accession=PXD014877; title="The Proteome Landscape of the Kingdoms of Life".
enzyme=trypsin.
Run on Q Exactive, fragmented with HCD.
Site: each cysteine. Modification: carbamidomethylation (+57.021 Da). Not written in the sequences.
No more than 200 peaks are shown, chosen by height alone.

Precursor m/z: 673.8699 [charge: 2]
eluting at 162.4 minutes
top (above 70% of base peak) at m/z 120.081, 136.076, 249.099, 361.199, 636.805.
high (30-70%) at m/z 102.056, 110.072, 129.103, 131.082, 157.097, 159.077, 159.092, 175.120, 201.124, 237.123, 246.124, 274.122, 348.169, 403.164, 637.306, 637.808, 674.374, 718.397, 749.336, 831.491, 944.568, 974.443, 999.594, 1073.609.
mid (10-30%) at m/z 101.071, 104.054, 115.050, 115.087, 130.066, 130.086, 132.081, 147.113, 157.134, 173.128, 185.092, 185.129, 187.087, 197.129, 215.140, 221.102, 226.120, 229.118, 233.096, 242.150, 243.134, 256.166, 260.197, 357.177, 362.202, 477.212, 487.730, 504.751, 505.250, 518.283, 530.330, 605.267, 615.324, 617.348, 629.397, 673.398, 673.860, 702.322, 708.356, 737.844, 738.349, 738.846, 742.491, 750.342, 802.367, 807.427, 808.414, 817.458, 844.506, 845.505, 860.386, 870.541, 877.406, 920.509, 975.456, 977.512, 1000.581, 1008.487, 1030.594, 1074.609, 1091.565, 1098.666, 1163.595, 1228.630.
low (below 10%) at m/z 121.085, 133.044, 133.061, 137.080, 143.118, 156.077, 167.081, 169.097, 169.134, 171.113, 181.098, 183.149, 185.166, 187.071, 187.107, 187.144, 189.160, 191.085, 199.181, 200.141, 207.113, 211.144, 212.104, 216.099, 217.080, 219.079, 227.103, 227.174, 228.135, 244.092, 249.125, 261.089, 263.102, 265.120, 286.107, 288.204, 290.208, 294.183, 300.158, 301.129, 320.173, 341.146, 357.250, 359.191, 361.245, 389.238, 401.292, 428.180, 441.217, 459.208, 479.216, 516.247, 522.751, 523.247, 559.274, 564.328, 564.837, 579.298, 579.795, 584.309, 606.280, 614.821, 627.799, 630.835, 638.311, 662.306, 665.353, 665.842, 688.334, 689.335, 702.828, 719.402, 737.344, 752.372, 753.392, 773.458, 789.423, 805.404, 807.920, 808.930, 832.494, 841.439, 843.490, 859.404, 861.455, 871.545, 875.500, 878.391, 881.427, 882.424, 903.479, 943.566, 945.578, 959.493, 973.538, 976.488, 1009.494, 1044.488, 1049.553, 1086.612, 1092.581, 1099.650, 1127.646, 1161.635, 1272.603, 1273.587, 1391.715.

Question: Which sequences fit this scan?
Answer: [Gln->pyro-Glu]-QHVEQLVELIR
Confidence in the match: probable
Runners-up: none found

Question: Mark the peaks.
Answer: 101.071 (imm Q); 102.056 (imm E); 110.072 (imm H); 175.120 (y1); 221.102 (a2); 249.099 (b2); 288.204 (y2); 320.173 (a3); 348.169 (b3); 401.292 (y3); 459.208 (b4-H2O); 477.212 (b4); 530.330 (y4); 605.267 (b5); 629.397 (y5); 665.353 (prec-NH3^2+); 742.491 (y6); 870.541 (y7); 871.545 (y7 isotope); 999.594 (y8); 1098.666 (y9)

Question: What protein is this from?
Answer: Protein PML (PMLL, A0A8V0ZIY7, Gallus gallus), residues 249 to 259.

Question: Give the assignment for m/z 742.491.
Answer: The peak at m/z 742.491 is y6: the last 6 residues (LVELIR), charge 1+.

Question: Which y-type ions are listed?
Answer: y1, y2, y3, y4, y5, y6, y7, y8 and y9.

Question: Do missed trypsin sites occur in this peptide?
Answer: None were missed.